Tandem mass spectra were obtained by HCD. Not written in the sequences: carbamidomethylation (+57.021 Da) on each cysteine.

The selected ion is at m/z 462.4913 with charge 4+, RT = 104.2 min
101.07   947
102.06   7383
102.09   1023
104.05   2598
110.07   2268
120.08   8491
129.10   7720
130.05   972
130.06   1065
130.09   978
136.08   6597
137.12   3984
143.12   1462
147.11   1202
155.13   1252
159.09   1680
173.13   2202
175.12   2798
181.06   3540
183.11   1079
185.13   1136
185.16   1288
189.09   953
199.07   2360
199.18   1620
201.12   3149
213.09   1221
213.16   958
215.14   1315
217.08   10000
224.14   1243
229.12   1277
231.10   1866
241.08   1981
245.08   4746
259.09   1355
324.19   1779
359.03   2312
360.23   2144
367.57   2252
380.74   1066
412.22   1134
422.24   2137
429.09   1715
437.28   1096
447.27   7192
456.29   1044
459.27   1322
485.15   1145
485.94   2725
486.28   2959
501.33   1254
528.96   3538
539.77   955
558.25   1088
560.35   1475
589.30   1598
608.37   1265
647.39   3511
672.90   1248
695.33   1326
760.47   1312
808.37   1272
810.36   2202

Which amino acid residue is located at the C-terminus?
Residue: arginine (R).

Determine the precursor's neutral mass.
1845.936 Da; that is (m/z − 1.00728) times 4.

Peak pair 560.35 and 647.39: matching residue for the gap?
The two peaks differ by 87.04; this matches serine (S), residue mass 87.03.

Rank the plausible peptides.
1. DEEEEDVKLLSISGKR, almost certain, 99%

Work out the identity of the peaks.
102.06: immonium E
175.12: y1
217.08: a2
224.14: y4^2
245.08: b2
324.19: y6^2
360.23: y3
367.57: y10^3
380.74: y7^2
437.28: y8^2
447.27: y4
485.15: b4-18
501.33: y9^2
560.35: y5
608.37: y11^2
647.39: y6
672.90: y12^2
760.47: y7

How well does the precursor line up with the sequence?
Calculation gives m/z 462.4903, hence an error of +2.2 ppm.

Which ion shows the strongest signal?
mz=217.08; ion=a2; description=the first 2 residues (DE), charge 1+, minus CO

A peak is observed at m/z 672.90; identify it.
The signal at m/z 672.90 is annotated y12^2: the last 12 residues (EDVKLLSISGKR), charge 2+.